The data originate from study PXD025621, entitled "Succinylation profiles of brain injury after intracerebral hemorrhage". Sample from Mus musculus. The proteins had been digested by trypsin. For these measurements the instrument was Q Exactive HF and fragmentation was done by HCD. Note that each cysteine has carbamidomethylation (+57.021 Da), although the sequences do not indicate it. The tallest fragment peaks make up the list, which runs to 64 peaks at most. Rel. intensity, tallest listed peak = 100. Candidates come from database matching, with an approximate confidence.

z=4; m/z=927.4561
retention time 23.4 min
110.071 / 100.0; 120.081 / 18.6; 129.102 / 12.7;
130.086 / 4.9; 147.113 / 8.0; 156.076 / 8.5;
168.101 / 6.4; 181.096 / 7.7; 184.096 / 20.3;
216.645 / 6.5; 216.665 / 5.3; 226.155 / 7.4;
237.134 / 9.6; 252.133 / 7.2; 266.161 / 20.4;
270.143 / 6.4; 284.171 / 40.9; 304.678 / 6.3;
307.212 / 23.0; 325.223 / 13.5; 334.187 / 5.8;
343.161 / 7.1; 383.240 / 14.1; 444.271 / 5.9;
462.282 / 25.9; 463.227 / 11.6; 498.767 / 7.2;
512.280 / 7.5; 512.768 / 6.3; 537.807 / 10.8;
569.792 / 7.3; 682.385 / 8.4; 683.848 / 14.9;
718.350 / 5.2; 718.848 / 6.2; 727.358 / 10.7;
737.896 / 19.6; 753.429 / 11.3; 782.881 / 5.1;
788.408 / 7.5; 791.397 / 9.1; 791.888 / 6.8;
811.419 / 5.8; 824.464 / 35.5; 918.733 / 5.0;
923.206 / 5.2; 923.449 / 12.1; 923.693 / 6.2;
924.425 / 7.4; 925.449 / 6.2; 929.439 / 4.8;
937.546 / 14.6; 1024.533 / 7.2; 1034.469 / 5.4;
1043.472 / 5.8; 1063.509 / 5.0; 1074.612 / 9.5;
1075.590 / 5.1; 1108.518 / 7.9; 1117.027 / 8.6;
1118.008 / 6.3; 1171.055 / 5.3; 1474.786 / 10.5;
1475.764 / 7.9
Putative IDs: {"KPVHPNDHVNK[Succinyl]SQSSNDTFPTAMHIAAAVEVHK": "confident, 99%"}
Formula: C160H248N48O52S | Calculated monoisotopic mass: 3705.7958 Da | Bonds covered: 21 of 32 | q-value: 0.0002 | Taxon: Mus musculus | Precursor neutral mass: 3705.795 Da
Marked peaks: [(110.071, "imm H"), (284.171, "y2"), (824.464, "y8"), (462.282, "b4"), (307.212, "b3-H2O"), (266.161, "y2-H2O"), (737.896, "y14^2"), (120.081, "imm F"), (683.848, "b11^2"), (937.546, "y9"), (383.240, "y3"), (325.223, "b3"), (129.102, "y1-H2O"), (463.227, "b8^2"), (753.429, "y7"), (537.807, "y10^2"), (727.358, "b12^2"), (1474.786, "y14"), (237.134, "int. VH"), (1074.612, "y10"), (791.397, "b13^2"), (1117.027, "b19^2"), (682.385, "y6"), (147.113, "y1"), (1108.518, "b19-NH3^2"), (788.408, "b7"), (512.280, "y4"), (226.155, "b2"), (569.792, "b10^2"), (252.133, "int. PTA-H2O"), (1024.533, "b9"), (343.161, "int. NK[Succinyl]"), (270.143, "int. PTA"), (512.768, "b9^2"), (718.848, "b12-NH3^2"), (925.449, "b8"), (444.271, "b4-H2O"), (334.187, "int. PVH"), (1043.472, "b18^2"), (811.419, "y15^2"), (1034.469, "b18-H2O^2"), (1171.055, "y22^2"), (718.350, "b12-H2O^2"), (923.206, "p-NH3^4"), (782.881, "b13-NH3^2"), (1063.509, "y20^2"), (130.086, "y1-NH3")]